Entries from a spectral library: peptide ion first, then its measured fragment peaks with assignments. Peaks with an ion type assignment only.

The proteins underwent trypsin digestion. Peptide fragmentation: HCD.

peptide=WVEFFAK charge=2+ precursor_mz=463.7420
(120.080, 788) "Imm-F"
(129.101, 277) "y_1-H2O"
(130.084, 145) "y_1-NH3"
(147.112, 296) "y_1"
(159.090, 999) "Imm-W"
(218.149, 369) "y_2"
(229.119, 171) "int(VE)"
(258.158, 705) "a_2"
(277.118, 159) "int(EF)"
(286.151, 114) "b_2"
(365.217, 398) "y_3"
(376.186, 272) "int(VEF)"
(424.182, 114) "int(EFF)"
(455.226, 188) "prec-NH3(2+)"
(512.284, 362) "y_4"
(623.320, 322) "y_5-H2O"
(641.327, 758) "y_5"
(740.395, 748) "y_6"
Probability correct: 0.99